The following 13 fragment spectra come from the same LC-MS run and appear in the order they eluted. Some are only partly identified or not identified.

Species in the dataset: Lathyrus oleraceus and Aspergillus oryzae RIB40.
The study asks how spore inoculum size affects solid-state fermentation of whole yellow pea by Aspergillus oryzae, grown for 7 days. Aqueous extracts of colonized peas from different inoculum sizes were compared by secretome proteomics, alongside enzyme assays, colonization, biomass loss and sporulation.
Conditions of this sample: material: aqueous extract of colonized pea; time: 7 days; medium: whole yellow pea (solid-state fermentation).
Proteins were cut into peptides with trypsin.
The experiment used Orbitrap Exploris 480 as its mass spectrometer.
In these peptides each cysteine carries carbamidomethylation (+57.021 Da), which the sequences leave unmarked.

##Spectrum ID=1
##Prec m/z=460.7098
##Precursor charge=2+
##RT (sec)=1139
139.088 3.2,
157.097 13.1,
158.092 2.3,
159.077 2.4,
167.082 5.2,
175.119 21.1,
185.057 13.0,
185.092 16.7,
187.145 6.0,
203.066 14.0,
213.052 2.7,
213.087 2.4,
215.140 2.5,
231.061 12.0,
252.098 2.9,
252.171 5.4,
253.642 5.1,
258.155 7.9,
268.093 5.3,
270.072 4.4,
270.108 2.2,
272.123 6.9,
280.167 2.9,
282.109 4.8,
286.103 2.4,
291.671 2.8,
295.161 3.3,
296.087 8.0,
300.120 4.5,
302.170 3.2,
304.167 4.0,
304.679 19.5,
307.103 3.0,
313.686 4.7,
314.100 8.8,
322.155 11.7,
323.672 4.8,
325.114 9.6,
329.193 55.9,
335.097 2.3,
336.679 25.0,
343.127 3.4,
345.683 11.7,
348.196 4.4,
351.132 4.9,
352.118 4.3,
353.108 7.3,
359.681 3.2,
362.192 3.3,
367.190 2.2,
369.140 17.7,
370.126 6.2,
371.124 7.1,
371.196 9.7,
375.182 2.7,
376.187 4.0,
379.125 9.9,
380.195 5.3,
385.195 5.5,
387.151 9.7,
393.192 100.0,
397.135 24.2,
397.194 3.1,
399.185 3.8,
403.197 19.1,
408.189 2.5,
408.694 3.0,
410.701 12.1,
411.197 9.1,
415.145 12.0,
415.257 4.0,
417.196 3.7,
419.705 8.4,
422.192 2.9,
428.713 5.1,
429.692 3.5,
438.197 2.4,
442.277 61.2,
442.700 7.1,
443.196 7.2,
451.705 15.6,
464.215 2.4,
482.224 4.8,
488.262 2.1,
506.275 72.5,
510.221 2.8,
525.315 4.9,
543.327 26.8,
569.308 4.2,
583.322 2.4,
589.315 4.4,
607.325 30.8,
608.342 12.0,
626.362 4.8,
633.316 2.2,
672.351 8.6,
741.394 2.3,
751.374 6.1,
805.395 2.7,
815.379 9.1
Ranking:
#1 DDT[Dehydrated]TIAM[Oxidation]R [90%]
Intensity explained: 69%
Matched peaks: 175.119 y1 | 322.155 y2 | 393.192 y3 | 506.275 y4 | 253.642 y4^2+ | 607.325 y5 | 304.167 y5^2+ | 345.683 y6^2+ | 805.395 y7 | 403.197 y7^2+ | 231.061 b2 | 314.100 b3 | 415.145 b4 | 158.092 y1-17 | 258.155 y2-64 | 329.193 y3-64 | 375.182 y3-18 | 442.277 y4-64 | 488.262 y4-18 | 543.327 y5-64 | 589.315 y5-18 | 295.161 y5-18^2+ | 626.362 y6-64 | 672.351 y6-18 | 313.686 y6-64^2+ | 336.679 y6-18^2+ | 741.394 y7-64 | 371.196 y7-64^2+ | 213.052 b2-18 | 296.087 b3-18 | 397.135 b4-18 | 510.221 b5-18 | 203.066 a2 | 286.103 a3 | 387.151 a4 | 428.713 p-64^2+ | 451.705 p-18^2+ | 157.097 int(T[Dehydrated]T-28) | 167.082 int(T[Dehydrated]T-18) | 185.092 int(T[Dehydrated]T) | 187.145 int(TI-28) | 215.140 int(TI) | 282.109 int(DT[Dehydrated]T-18) | 300.120 int(DT[Dehydrated]T)

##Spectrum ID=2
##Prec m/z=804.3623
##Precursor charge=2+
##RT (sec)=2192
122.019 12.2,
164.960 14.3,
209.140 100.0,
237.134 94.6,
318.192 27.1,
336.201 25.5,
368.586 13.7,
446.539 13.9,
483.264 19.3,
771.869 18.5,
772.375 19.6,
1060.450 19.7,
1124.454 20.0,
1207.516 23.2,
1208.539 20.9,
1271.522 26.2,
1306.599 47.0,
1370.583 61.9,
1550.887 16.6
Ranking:
#1 HVVFGEVADDESM[Oxidation]R picked at isotope +1 [60%]
Matched peaks: 1124.454 y10 | 1271.522 y11 | 1370.583 y12 | 237.134 b2 | 336.201 b3 | 483.264 b4 | 1060.450 y10-64 | 1207.516 y11-64 | 318.192 b3-18 | 209.140 a2

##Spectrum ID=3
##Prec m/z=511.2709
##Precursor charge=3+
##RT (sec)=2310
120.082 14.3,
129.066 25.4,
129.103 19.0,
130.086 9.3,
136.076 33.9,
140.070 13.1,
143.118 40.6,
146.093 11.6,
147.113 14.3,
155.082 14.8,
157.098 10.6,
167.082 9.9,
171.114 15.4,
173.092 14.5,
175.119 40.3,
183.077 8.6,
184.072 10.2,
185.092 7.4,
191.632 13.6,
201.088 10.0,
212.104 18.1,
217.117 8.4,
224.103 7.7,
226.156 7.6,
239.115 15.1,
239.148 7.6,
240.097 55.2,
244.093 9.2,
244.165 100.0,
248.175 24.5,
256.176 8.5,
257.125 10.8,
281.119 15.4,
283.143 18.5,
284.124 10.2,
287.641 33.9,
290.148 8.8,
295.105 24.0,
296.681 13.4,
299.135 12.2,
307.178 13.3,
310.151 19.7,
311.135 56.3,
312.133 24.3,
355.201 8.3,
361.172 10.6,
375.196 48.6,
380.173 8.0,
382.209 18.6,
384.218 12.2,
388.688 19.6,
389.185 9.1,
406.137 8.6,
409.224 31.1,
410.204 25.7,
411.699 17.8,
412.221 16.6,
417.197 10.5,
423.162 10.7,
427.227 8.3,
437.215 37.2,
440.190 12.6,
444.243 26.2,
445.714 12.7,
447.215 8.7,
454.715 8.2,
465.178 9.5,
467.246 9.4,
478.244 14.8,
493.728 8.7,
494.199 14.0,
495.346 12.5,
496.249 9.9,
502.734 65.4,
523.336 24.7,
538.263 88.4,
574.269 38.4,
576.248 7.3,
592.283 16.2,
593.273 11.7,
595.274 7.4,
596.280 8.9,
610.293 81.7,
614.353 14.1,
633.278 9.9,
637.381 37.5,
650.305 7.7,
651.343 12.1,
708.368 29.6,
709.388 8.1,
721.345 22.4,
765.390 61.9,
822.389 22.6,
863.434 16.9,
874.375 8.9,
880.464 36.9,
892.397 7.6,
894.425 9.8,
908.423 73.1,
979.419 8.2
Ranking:
#1 VRGPLNEGGLYAER picked at isotope +1 [99%]
Intensity explained: 24%
Source protein: Beta-galactosidase A (lacA, Q2UCU3)
Position in protein: 849-862
Matched peaks: 175.119 y1 | 375.196 y3 | 538.263 y4 | 651.343 y5 | 708.368 y6 | 765.390 y7 | 894.425 y8 | 256.176 b2 | 523.336 b5 | 637.381 b6 | 412.221 b8^2+ | 880.464 b9 | 239.148 b2-17 | 863.434 b9-17 | 244.093 int(EGG) | 382.209 int(GPLN) | 136.076 immonium Y

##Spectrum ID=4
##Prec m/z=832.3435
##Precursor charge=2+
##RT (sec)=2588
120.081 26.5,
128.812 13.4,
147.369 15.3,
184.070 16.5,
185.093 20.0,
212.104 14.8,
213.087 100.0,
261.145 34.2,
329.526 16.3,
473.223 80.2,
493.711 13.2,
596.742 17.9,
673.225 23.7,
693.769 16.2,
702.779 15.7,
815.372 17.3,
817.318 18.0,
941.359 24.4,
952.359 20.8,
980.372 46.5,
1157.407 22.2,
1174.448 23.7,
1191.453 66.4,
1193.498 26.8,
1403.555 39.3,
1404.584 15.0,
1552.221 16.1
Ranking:
#1 GSGNFCGHYPNPDIE [85%]
Intensity explained: 66%
Matched peaks: 261.145 y2 | 473.223 y4 | 817.318 b8 | 980.372 b9 | 1191.453 b11 | 1403.555 b13 | 184.070 b3-18 | 1174.448 b11-17 | 693.769 b13-17^2+ | 185.093 int(PD-28) | 212.104 int(PN) | 213.087 int(PD) | 120.081 immonium F

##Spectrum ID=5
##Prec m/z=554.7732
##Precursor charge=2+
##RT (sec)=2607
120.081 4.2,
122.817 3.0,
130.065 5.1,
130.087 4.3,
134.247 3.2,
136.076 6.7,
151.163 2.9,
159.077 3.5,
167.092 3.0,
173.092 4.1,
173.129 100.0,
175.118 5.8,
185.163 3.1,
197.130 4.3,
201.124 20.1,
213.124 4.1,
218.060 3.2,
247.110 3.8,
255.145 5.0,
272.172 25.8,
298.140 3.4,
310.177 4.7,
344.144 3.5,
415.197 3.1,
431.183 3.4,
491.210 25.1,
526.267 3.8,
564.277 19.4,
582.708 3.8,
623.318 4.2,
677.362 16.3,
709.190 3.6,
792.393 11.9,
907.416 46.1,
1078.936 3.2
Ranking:
#1 SIDDLYEPR picked at isotope +1 [99%]
Intensity explained: 72%
Source protein: DNA, SC111 (AO090701000824, Q2U7I7)
Position in protein: 329-337
Matched peaks: 175.118 y1 | 272.172 y2 | 564.277 y4 | 677.362 y5 | 792.393 y6 | 907.416 y7 | 201.124 b2 | 431.183 b4 | 255.145 y2-17 | 298.140 b3-18 | 173.129 a2 | 344.144 int(IDD) | 136.076 immonium Y

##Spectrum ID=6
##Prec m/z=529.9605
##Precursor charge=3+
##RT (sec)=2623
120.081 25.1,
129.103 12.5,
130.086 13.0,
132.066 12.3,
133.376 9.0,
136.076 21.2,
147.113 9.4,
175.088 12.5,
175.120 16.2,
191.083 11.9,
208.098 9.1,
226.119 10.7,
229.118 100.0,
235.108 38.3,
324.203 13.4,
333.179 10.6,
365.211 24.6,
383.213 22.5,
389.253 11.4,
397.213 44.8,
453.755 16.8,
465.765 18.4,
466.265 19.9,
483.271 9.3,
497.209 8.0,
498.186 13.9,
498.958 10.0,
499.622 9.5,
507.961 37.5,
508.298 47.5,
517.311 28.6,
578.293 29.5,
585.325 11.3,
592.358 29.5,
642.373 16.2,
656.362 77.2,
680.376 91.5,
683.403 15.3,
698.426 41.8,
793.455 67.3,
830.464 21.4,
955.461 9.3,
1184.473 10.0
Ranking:
#1 M[Oxidation]RPALAHLYQLTR picked at isotope +2 [98%]
Intensity explained: 50%
Source protein: DNA, SC001 (AO090001000291, Q2UNN7)
Position in protein: 84-96
Matched peaks: 175.120 y1 | 389.253 y3 | 517.311 y4 | 680.376 y5 | 793.455 y6 | 465.765 y7^2+ | 585.325 b5 | 656.362 b6 | 397.213 b7^2+ | 453.755 b8^2+ | 592.358 b6-64 | 507.961 p-64^3+ | 136.076 immonium Y | 466.265 y7^2+ 13C | 508.298 p-64^3+ 13C

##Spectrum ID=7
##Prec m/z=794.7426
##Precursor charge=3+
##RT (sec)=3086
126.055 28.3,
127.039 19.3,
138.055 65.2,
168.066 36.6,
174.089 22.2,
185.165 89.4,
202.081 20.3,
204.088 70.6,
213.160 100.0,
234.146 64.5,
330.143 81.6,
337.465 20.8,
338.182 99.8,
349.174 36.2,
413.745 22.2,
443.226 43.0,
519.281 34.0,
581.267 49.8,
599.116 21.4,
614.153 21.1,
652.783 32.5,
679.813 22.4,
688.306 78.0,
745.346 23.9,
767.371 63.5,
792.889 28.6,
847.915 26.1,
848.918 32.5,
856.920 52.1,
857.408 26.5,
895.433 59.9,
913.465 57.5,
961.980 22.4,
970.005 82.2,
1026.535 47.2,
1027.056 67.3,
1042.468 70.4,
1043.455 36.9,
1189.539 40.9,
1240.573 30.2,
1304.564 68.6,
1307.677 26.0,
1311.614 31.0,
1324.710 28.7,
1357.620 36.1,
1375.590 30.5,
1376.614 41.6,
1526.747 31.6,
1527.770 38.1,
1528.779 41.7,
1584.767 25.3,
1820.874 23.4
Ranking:
#1 NSQILIQNLSHDNSNAIAVDSK picked at isotope +1 [90%]
Intensity explained: 32%
Source protein: DNA, SC023 (AO090023000365, Q2UHP3)
Position in protein: 355-376
Matched peaks: 234.146 y2 | 349.174 y3 | 519.281 y5 | 1584.767 y15 | 792.889 y15^2+ | 856.920 y16^2+ | 913.465 y17^2+ | 970.005 y18^2+ | 1026.535 y19^2+ | 202.081 b2 | 330.143 b3 | 443.226 b4 | 847.915 y16-18^2+ | 174.089 a2 | 338.182 int(LSH)

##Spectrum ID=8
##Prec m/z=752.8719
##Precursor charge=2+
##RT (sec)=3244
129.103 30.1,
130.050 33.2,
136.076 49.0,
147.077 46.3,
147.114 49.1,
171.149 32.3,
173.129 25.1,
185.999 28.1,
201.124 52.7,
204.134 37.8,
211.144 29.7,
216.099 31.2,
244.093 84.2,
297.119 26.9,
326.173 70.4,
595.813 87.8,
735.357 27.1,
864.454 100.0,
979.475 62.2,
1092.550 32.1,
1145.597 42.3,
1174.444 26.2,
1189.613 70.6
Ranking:
#1 GGEAPLDPSSVEAFK picked at isotope +1 [90%]
Intensity explained: 55%
Source protein: DNA, SC012 (AO090012000695, Q2UC87)
Position in protein: 49-63
Matched peaks: 147.114 y1 | 864.454 y8 | 979.475 y9 | 1092.550 y10 | 1189.613 y11 | 244.093 b3 | 129.103 y1-18 | 297.119 b4-18 | 216.099 a3 | 211.144 int(PL) | 326.173 int(PLD)

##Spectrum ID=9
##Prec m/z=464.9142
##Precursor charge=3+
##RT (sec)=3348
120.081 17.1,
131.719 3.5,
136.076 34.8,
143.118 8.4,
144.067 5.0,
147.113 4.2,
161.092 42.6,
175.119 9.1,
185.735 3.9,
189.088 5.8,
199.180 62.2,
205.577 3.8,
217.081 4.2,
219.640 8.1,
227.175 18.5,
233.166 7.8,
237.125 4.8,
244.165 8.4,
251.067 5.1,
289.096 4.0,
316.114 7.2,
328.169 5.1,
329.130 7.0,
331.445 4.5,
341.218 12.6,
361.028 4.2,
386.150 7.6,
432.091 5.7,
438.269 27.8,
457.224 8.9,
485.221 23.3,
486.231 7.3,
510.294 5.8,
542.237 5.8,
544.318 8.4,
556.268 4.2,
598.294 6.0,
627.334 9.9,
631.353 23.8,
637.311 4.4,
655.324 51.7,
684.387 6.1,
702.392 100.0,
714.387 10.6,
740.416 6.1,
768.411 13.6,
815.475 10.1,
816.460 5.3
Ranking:
#1 FLDEALTYPPPK picked at isotope +2 [99%]
Intensity explained: 36%
Source protein: Carboxypeptidase (AO090020000351, Q2U4G6)
Position in protein: 284-295
Matched peaks: 147.113 y1 | 244.165 y2 | 341.218 y3 | 438.269 y4 | 219.640 y4^2+ | 702.392 y6 | 815.475 y7 | 233.166 a2 | 316.114 int(DEA) | 120.081 immonium F | 136.076 immonium Y

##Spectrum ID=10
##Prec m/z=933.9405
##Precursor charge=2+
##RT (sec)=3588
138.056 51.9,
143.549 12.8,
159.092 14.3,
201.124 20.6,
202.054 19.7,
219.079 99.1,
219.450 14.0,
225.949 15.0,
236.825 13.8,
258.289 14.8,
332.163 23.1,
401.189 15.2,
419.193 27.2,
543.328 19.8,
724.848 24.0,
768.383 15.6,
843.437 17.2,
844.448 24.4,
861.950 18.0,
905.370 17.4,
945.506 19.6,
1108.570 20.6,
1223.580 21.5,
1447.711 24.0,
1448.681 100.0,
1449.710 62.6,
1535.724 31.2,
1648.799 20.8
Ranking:
#1 AM[Oxidation]ISPQ[Deamidated]DYTGENPLWK [55%]
#2 AM[Oxidation]ISPQDYTGENPLWK picked at isotope +1 [35%]
A deamidated peptide is hard to tell from a heavier isotope of the unmodified one.
Source protein: DNA, SC103 (AO090103000376, Q2TY64)
Position in protein: 339-354
Matched peaks, taking the likeliest candidate: 543.328 y4 | 843.437 y7 | 1448.681 y12 | 724.848 y12^2+ | 1535.724 y13 | 1648.799 y14 | 219.079 b2 | 332.163 b3 | 419.193 b4 | 401.189 b4-18 | 905.370 b8-18 | 201.124 int(IS) | 159.092 immonium W

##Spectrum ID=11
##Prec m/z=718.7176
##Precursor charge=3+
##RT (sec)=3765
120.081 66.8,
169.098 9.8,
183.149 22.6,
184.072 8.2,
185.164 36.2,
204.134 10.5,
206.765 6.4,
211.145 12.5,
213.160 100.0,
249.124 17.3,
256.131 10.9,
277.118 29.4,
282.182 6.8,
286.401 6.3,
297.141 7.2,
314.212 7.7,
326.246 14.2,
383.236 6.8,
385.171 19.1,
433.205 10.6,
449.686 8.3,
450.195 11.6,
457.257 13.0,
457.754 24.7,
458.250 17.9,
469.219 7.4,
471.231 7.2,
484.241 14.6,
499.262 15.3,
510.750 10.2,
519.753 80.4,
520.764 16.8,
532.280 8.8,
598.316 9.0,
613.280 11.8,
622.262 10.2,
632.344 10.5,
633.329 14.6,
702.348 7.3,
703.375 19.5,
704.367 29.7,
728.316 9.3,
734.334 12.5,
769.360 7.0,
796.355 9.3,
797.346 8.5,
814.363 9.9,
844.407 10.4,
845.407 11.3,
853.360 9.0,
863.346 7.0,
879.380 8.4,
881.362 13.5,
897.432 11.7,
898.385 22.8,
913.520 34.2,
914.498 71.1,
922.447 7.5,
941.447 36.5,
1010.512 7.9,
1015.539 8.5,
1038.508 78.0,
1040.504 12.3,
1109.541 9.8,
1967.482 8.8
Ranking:
#1 VLIPASEVENSTPLATVNN[Deamidated]GK [80%]
#2 VLIPASEVENSTPLATVN[Deamidated]NGK [10%]
Same sequence; the site is what is uncertain.
Source protein: SspA (sspA, C5H8J4)
Position in protein: 210-230
Matched peaks, taking the likeliest candidate: 204.134 y2 | 433.205 y4 | 532.280 y5 | 633.329 y6 | 704.367 y7 | 914.498 y9 | 457.754 y9^2+ | 1015.539 y10 | 213.160 b2 | 326.246 b3 | 499.262 y10-18^2+ | 185.164 a2 | 256.131 int(PAS) | 282.182 int(IPA) | 385.171 int(PASE) | 484.241 int(PASEV)

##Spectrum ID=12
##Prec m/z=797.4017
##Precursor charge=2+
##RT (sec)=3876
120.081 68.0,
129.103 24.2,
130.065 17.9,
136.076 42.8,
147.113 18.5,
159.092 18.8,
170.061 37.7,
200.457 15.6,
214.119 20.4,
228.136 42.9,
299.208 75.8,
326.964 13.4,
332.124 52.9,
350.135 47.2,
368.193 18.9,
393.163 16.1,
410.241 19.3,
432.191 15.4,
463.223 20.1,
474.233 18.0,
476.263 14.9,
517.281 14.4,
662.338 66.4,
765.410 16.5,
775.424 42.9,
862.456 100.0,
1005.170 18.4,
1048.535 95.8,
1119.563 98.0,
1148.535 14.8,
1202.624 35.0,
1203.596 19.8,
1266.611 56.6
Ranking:
#1 LGGVM[Oxidation]AWSLGEDTLK picked at isotope +1 [99%]
Intensity explained: 50%
Source protein: chitinase (AO090020000207, Q2U4T9)
Position in protein: 402-416
Matched peaks: 147.113 y1 | 662.338 y6 | 775.424 y7 | 862.456 y8 | 1048.535 y9 | 1119.563 y10 | 1266.611 y11 | 228.136 b3 | 129.103 y1-18 | 410.241 b5-64 | 214.119 int(GGV) | 159.092 immonium W

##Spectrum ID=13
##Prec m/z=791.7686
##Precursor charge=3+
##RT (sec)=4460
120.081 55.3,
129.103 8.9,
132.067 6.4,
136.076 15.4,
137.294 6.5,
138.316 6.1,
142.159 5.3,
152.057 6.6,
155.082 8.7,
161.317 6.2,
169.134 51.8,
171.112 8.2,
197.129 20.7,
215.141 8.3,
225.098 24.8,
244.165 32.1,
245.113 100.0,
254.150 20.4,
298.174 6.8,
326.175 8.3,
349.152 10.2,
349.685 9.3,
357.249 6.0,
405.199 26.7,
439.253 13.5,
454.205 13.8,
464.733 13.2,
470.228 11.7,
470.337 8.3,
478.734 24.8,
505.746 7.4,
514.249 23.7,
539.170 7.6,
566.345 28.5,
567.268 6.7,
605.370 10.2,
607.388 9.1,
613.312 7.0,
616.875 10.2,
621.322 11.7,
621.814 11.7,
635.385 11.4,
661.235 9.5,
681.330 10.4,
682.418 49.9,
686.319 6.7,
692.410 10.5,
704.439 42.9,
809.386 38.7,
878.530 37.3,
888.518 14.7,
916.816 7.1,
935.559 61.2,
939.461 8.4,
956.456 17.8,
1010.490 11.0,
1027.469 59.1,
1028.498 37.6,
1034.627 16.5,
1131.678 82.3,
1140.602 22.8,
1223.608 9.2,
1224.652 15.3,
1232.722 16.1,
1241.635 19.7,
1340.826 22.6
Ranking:
#1 SHTQINQFAITPVGPVPDILPK picked at isotope +1 [99%]
Intensity explained: 61%
Source protein: DNA, SC012 (AO090012000247, Q2UDA9)
Position in protein: 141-162
Matched peaks: 244.165 y2 | 357.249 y3 | 470.337 y4 | 682.418 y6 | 878.530 y8 | 935.559 y9 | 1034.627 y10 | 1131.678 y11 | 566.345 y11^2+ | 1232.722 y12 | 616.875 y12^2+ | 225.098 b2 | 454.205 b4 | 681.330 b6 | 809.386 b7 | 405.199 b7^2+ | 956.456 b8 | 478.734 b8^2+ | 514.249 b9^2+ | 1140.602 b10 | 1241.635 b11 | 621.322 b11^2+ | 129.103 y1-18 | 470.228 b8-17^2+ | 505.746 b9-17^2+ | 1223.608 b11-18 | 155.082 int(GP) | 169.134 int(PV-28) | 197.129 int(PV) | 215.141 int(IT) | 254.150 int(PVG) | 298.174 int(TPV) | 439.253 int(PDIL) | 120.081 immonium F